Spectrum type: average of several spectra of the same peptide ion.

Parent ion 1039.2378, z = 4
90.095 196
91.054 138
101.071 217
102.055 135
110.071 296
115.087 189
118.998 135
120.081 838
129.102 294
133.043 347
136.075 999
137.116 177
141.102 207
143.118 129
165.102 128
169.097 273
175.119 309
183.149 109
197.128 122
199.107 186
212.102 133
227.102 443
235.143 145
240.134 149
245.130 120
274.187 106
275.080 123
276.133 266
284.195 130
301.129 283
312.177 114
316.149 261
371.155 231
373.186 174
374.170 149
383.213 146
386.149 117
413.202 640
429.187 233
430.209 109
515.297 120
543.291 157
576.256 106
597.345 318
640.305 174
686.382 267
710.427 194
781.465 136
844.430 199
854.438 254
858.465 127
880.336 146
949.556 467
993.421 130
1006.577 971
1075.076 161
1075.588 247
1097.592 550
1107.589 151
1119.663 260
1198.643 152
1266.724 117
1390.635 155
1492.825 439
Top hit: YHQFSGC[+57.0215]INC[+57.0215]GLCYAAC[+57.0215]PQFGLNPEFIGPAAITLAHR
Match confidence: 90%
Formula: C185H273N51O51S4
Explained intensity: 65%
Cleavages seen: 17 of 36
Source protein: Fumarate reductase iron-sulfur subunit (frdB, P0AC47)
Residues: 143-179
Protein's organism: Escherichia coli
Residues the ladder does not order: Y1-H2, S5-C7, N9-C17, P18-N23, P24-E25, P29-A30, T33-L34
Assignments: Q immonium 101.071 | E immonium 102.055 | H immonium 110.071 | F immonium 120.081 | C(cam) immonium 133.043 | Y immonium 136.075 | PA-CO internal 141.102 | PA internal 169.097 | y1+ 175.119 | PE-CO internal 199.107 | NP internal 212.102 | PE internal 227.102 | PAA internal 240.134 | NC[+57.0215] internal 275.080 | QF internal 276.133 | b2+ 301.129 | y2+ 312.177 | PQF internal 373.186 | PEF internal 374.170 | y3+ 383.213 | C[+57.0215]PQ internal 386.149 | b3+ 429.187 | PQFG internal 430.209 | PQFGL internal 543.291 | b4+ 576.256 | y5+ 597.345 | y6+ 710.427 | y7+ 781.465 | b7+ 880.336 | y9+ 949.556 | b8+ 993.421 | y10+ 1006.577 | y20++ 1075.076 | y20++ iso1 1075.588 | y11+ 1119.663 | y12+ 1266.724 | y14+ 1492.825

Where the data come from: Taxon: Escherichia coli. The spectra were recorded with HCD fragmentation.